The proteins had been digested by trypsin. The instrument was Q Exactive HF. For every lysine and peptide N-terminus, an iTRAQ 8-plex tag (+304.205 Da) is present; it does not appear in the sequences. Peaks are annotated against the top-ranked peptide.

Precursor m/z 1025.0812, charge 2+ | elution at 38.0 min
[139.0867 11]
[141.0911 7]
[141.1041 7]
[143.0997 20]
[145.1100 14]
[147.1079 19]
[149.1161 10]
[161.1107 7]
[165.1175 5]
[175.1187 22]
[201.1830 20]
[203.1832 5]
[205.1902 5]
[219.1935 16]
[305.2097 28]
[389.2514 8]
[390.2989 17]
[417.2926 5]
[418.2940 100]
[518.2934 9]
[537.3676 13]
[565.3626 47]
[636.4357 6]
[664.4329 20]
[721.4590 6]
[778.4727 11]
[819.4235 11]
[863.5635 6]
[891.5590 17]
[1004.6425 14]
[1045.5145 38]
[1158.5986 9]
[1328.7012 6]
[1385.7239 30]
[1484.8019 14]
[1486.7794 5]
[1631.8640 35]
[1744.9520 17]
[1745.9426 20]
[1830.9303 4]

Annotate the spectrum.
175.1187 (y1 +R), 389.2514 (y3 +TI), 518.2934 (y4 +E), 819.4235 (y7 +ATE), 1045.5145 (y9 +PE), 1158.5986 (y10 +I), 1328.7012 (y12 +GL), 1385.7239 (y13 +G), 1484.8019 (y14 +V), 1631.8640 (y15 +F), 418.2940 (b1 +I), 565.3626 (b2 +F), 664.4329 (b3 +V), 721.4590 (b4 +G), 778.4727 (b5 +G), 891.5590 (b6 +L), 1004.6425 (b7 +I), 390.2989 (a1), 537.3676 (a2), 636.4357 (a3), 863.5635 (a6), 305.2097 (intact tag)

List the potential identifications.
IFVGGLIPEATEETIR (confidence 0.99)